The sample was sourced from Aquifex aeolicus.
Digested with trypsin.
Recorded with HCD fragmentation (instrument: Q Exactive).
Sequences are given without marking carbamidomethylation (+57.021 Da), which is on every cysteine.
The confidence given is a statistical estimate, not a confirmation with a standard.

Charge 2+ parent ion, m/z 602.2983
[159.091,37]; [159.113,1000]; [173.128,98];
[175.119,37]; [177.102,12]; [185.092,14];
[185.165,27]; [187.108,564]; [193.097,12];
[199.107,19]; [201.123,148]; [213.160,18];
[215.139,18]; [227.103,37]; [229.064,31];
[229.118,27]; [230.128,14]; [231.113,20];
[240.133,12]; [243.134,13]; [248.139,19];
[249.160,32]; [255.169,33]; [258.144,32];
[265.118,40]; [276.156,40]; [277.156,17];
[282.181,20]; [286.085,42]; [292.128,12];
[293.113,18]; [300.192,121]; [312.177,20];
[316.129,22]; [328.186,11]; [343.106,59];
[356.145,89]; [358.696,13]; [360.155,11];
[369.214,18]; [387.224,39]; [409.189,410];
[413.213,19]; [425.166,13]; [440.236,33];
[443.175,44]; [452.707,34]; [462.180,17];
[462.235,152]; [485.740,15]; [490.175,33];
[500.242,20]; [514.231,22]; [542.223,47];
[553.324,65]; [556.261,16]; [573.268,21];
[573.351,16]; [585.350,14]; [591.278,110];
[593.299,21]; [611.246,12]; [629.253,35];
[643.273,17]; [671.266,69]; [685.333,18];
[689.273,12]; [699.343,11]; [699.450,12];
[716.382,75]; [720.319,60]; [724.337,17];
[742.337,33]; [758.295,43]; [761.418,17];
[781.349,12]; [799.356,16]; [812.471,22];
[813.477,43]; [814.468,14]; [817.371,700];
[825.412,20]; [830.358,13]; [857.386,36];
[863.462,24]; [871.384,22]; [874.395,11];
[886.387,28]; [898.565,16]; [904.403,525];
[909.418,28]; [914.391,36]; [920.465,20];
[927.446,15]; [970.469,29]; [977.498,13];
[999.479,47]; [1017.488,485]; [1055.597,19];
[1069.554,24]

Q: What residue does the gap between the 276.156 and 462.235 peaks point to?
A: The match is tryptophan (W): gap 186.079, residue mass 186.079.

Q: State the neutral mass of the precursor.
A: Using (m/z − 1.00728) × 2, the mass is 1202.582 Da.

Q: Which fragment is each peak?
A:
276.156 y2
462.235 y3
591.278 y4
720.319 y5
817.371 y6
409.189 y6++
904.403 y7
452.707 y7++
1017.488 y8
187.108 b2
300.192 b3
387.224 b4
258.144 y2-H2O
573.268 y4-H2O
799.356 y6-H2O
886.387 y7-H2O
999.479 y8-H2O
500.242 y8-H2O++
282.181 b3-H2O
369.214 b4-H2O
159.113 a2
173.128 internal-LS-CO
185.092 internal-SP
185.165 internal-VL-CO
199.107 internal-PE-CO
201.123 internal-LS
213.160 internal-VL
227.103 internal-PE
316.129 internal-EW
356.145 internal-PEE
443.175 internal-SPEE
542.223 internal-PEEW
671.266 internal-PEEWE
159.091 imm W

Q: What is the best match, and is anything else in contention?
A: SVLSPEEWEK - firm

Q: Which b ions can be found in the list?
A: b2, b3 and b4.

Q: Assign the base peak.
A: It is a2 at m/z 159.113: the first 2 residues (SV), charge 1+, minus CO.

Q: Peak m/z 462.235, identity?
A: The ion y3 accounts for m/z 462.235: the last 3 residues (WEK), charge 1+.